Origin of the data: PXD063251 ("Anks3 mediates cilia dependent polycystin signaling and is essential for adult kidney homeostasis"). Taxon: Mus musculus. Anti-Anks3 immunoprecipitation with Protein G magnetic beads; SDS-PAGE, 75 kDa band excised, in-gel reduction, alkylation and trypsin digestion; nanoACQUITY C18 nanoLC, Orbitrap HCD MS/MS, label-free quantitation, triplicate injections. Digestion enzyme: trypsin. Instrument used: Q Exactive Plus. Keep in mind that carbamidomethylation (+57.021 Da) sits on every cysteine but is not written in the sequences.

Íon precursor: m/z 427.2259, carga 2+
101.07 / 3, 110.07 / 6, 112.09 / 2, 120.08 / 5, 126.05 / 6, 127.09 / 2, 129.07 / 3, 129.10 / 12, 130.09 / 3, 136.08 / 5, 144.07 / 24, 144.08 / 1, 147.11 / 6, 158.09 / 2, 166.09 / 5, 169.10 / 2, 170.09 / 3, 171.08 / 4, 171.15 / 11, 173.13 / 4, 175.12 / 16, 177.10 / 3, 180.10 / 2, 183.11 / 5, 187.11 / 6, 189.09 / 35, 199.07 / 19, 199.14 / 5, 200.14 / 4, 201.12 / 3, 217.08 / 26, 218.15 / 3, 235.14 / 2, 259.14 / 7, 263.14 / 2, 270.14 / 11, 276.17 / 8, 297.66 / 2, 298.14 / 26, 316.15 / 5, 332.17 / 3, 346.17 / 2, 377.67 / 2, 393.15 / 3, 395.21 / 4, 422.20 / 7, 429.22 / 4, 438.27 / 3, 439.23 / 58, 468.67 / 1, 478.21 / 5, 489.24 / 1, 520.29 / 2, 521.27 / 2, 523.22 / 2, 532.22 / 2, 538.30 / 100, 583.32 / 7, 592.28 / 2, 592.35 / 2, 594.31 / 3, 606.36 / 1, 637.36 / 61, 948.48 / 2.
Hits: {"DTVVYTR": "99%"}
Formula: C37H60N10O13
Calculated mass: 852.4341 Da
Mass error: +3.6 ppm
Share of listed intensity explained: 72%
Protein match: Sciellin (Scel, Q9EQG3)
Position in protein: 540-546
Protein's organism: Mus musculus
Observed mass: 852.437 Da
Order not shown by the fragments: D1-T2
Marked peaks:
101.07 / 3 "unknown", 110.07 / 6 "unknown", 112.09 / 2 "imm. R-NH3", 120.08 / 5 "unknown", 126.05 / 6 "unknown", 127.09 / 2 "unknown", 129.07 / 3 "unknown", 129.10 / 12 "unknown", 130.09 / 3 "unknown", 136.08 / 5 "imm. Y", 144.07 / 24 "unknown", 144.08 / 1 "unknown", 147.11 / 6 "unknown", 158.09 / 2 "y1-NH3", 166.09 / 5 "unknown", 169.10 / 2 "unknown", 170.09 / 3 "unknown", 171.08 / 4 "unknown", 171.15 / 11 "VV-CO internal", 173.13 / 4 "TV-CO internal", 175.12 / 16 "y1", 177.10 / 3 "unknown", 180.10 / 2 "unknown", 183.11 / 5 "TV-H2O internal", 187.11 / 6 "unknown", 189.09 / 35 "a2", 199.07 / 19 "b2-H2O", 199.14 / 5 "VV internal", 200.14 / 4 "unknown", 201.12 / 3 "TV internal", 217.08 / 26 "b2", 218.15 / 3 "unknown", 235.14 / 2 "VY-CO internal", 259.14 / 7 "y2-NH3", 263.14 / 2 "VY internal", 270.14 / 11 "unknown", 276.17 / 8 "y2", 297.66 / 2 "unknown", 298.14 / 26 "b3-H2O", 316.15 / 5 "b3", 332.17 / 3 "unknown", 346.17 / 2 "unknown", 377.67 / 2 "unknown", 393.15 / 3 "unknown", 395.21 / 4 "unknown", 422.20 / 7 "y3-NH3", 429.22 / 4 "unknown", 438.27 / 3 "unknown", 439.23 / 58 "y3", 468.67 / 1 "unknown", 478.21 / 5 "unknown", 489.24 / 1 "unknown", 520.29 / 2 "y4-H2O", 521.27 / 2 "y4-NH3", 523.22 / 2 "unknown", 532.22 / 2 "unknown", 538.30 / 100 "y4", 583.32 / 7 "unknown", 592.28 / 2 "unknown", 592.35 / 2 "unknown", 594.31 / 3 "unknown", 606.36 / 1 "unknown", 637.36 / 61 "y5", 948.48 / 2 "unknown".